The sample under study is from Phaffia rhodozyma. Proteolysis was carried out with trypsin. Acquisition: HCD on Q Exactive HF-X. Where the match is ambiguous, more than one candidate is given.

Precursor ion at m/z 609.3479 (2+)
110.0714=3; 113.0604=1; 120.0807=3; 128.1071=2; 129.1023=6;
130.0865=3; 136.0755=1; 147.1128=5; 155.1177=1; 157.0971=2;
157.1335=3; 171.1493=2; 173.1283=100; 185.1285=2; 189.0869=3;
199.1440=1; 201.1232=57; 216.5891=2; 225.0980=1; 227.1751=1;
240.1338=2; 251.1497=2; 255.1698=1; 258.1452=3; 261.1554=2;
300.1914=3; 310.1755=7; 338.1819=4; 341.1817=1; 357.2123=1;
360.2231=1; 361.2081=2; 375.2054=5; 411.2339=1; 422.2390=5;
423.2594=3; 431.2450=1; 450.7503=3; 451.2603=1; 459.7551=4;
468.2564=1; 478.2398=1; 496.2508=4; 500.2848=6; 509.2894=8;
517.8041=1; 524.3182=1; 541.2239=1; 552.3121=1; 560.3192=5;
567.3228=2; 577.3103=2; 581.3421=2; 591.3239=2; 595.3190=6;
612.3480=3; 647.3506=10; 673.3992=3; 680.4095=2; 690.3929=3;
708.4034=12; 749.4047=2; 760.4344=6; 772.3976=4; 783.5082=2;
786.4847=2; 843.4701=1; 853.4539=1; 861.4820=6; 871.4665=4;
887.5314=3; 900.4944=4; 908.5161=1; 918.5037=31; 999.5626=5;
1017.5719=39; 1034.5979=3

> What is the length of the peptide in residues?
11 residues.

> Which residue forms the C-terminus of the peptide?
Lysine, K.

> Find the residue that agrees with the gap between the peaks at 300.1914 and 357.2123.
The match is glycine (G): gap 57.0209, residue mass 57.0215.

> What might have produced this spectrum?
TVVGTLSHIYK
Certainty: near certain

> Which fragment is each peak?
- imm H, 110.0714
- y1-H2O, 129.1023
- y1-NH3, 130.0865
- imm Y, 136.0755
- y1, 147.1128
- internal-VG, 157.0971
- internal-VV-CO, 171.1493
- a2, 173.1283
- internal-VV, 199.1440
- b2, 201.1232
- internal-SH, 225.0980
- internal-VGT-H2O, 240.1338
- internal-HI, 251.1497
- internal-VGT, 258.1452
- b3, 300.1914
- y2, 310.1755
- internal-LSH, 338.1819
- b4, 357.2123
- y7-H2O++, 422.2390
- y3, 423.2594
- y7++, 431.2450
- y8-H2O++, 450.7503
- y8++, 459.7551
- y9-H2O++, 500.2848
- y9++, 509.2894
- y4, 560.3192
- y5, 647.3506
- y6, 760.4344
- y7-H2O, 843.4701
- y7, 861.4820
- y8-H2O, 900.4944
- b9, 908.5161
- y8, 918.5037
- y9-H2O, 999.5626
- y9, 1017.5719